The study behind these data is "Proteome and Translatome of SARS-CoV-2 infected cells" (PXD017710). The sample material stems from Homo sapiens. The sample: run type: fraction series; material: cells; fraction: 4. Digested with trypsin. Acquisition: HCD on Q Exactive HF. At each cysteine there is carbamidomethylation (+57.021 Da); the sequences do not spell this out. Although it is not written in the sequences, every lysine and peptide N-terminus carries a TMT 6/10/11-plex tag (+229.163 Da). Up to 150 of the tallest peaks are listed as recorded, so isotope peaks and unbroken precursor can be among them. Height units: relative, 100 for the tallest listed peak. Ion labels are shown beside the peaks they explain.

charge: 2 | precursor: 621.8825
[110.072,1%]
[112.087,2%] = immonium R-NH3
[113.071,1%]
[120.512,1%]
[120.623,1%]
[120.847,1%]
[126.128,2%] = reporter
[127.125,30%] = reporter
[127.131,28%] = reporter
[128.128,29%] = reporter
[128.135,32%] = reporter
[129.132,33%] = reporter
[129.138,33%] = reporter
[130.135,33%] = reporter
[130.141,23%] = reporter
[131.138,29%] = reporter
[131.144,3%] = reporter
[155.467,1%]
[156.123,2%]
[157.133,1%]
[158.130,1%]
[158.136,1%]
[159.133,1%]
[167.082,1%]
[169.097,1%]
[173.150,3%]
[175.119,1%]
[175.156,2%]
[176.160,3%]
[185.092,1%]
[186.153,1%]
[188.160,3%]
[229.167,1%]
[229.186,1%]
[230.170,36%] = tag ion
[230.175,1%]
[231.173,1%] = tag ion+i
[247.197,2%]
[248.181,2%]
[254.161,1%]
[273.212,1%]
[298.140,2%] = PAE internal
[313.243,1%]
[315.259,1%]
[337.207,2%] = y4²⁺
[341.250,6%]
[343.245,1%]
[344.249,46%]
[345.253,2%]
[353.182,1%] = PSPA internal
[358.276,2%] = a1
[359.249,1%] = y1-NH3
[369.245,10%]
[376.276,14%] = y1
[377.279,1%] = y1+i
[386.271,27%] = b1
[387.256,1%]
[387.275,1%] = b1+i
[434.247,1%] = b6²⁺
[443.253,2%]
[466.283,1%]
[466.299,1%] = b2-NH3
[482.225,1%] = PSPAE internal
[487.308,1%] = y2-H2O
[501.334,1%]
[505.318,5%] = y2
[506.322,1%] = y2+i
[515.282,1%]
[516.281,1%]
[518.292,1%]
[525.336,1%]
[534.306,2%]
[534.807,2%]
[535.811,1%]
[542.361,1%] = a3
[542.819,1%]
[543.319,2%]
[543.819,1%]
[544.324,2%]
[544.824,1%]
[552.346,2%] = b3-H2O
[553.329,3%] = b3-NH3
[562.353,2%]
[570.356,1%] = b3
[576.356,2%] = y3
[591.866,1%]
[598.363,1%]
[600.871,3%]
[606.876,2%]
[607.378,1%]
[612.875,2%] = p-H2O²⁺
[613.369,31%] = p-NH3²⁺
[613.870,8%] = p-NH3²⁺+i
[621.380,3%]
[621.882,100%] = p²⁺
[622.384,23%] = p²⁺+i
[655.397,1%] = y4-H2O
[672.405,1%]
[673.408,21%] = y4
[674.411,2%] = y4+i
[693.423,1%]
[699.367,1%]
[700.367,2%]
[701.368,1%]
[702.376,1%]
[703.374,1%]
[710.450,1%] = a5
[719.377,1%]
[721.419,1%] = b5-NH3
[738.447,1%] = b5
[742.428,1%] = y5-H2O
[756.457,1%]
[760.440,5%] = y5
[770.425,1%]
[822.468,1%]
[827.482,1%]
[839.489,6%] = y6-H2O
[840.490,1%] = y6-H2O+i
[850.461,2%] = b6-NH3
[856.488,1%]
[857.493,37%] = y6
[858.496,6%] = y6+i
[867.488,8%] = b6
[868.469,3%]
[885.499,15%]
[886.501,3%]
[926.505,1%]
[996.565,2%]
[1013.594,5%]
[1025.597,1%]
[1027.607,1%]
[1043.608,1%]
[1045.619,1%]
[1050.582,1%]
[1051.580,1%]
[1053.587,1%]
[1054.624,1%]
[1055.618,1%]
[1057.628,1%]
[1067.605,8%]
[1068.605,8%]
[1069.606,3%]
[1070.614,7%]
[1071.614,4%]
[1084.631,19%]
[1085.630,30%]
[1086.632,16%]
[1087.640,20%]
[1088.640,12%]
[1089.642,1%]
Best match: RPSPAEK
Confidence: high, 99%
Next best: none
Modifications: only the fixed ones; Formula: C49[13C]8H97N13[15N]2O15; Theoretical neutral mass: 1241.7498 Da; Mass error: +0.5 ppm; Intensity explained: 67%; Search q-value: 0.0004; Taxon: Homo sapiens; Order not fixed by the main ion series: none